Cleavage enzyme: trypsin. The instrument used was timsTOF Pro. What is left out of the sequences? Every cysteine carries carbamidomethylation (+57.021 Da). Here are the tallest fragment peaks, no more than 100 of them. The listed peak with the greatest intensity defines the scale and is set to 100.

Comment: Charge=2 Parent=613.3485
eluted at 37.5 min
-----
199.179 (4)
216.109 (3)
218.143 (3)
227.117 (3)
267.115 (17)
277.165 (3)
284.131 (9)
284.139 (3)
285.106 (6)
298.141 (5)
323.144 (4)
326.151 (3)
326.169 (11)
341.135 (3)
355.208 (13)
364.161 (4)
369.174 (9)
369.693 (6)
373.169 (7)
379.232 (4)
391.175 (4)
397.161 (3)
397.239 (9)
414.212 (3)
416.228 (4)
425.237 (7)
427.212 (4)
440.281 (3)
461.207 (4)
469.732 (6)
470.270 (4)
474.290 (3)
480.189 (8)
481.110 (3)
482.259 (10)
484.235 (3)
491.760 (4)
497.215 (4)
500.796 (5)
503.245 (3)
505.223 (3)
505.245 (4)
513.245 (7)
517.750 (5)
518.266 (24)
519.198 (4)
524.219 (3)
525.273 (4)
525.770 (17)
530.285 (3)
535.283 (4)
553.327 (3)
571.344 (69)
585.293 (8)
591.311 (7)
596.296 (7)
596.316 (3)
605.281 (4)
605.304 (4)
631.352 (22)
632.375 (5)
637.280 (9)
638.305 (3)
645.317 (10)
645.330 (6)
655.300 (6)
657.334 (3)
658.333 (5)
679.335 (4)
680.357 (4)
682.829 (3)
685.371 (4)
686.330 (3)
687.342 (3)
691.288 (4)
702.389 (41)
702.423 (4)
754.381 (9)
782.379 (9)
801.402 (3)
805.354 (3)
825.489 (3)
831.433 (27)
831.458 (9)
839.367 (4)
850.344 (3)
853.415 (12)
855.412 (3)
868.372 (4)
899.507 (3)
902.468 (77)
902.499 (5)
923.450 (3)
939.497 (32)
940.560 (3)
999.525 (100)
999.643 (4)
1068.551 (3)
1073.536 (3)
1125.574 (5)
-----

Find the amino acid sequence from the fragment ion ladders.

The precursor's neutral mass is 1224.682 Da, given m/z 613.3485 and charge 2+.

y series (read from the C-terminus; start 19.018, water plus a proton):
y 355.208: +336.190 = an open gap
y 518.266: +163.058 = Y
y 631.352: +113.086 = L/I
y 702.389: +71.037 = A
y 831.433: +129.044 = E
y 902.468: +71.035 = A
y 999.525: +97.057 = P
MH+ exceeds the last y ion by 226.16, corresponding to possibly L/I + L/I

Result: [226.16]PAEALY[336.190], incomplete where a mass is shown. Each L may be isoleucine.

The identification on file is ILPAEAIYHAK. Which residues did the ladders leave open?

226.16 = IL (calculated 226.168)
336.190 = HAK (calculated 336.191)
Total: 1224.687 Da calculated, 1224.682 Da from the precursor.

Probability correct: 0.99
Ions assigned: 199.18 a2; 355.21 y3; 369.17 int. PAEA; 414.21 int. IYH; 416.23 y7++; 482.26 int. PAEAI; 491.76 y9-NH3++; 518.27 y4; 631.35 y5; 645.32 int. PAEAIY; 685.37 y6-NH3; 702.39 y6; 831.43 y7; 902.47 y8; 999.53 y9